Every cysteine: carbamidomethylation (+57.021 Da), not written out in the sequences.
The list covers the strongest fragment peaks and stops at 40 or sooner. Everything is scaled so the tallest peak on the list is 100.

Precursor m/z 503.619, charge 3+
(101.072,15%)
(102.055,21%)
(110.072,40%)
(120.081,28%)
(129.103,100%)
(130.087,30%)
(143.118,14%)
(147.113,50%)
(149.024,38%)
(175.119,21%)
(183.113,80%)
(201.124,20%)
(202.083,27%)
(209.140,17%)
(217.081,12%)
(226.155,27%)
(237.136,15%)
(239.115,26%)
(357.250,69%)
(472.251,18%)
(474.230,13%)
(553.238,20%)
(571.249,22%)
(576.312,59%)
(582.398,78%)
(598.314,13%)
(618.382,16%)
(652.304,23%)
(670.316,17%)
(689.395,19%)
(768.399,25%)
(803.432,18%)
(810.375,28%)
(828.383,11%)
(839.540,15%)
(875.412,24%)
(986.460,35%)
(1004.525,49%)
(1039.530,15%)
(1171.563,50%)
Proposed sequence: THTSGSVASVPKPLK
Match probability: 99%
Other contenders: none
Chemical formula: C66H113N19O21
Theoretical neutral mass: 1507.8358 Da
Matched intensity: 43%
Cleavages seen: 7 of 14
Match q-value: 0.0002
From protein: 26S proteasome regulatory non-ATPase subunit (Tb03.5L5.730, Q580S3)
Taxon: Trypanosoma brucei
Neutral mass: 1507.835 Da
Order taken from the database: T1-H2, T3-S6, A8-S9, P11-K12, P13-L14
Matched peaks: 110.072 [immonium H] | 129.103 [y1-H2O] | 130.087 [y1-NH3] | 147.113 [y1] | 239.115 [b2] | 357.250 [y3] | 553.238 [b6-H2O] | 571.249 [b6] | 582.398 [y5] | 652.304 [b7-H2O] | 670.316 [b7] | 810.375 [b9-H2O] | 828.383 [b9] | 839.540 [y8]

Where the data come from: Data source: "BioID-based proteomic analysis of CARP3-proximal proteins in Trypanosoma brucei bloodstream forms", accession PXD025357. Source organism: Trypanosoma brucei. Sample details: material: cells; time: bloodstream form. Digestion protease: trypsin. Measured on Q Exactive. The software merged each recognised isotope cluster into one peak at charge 1.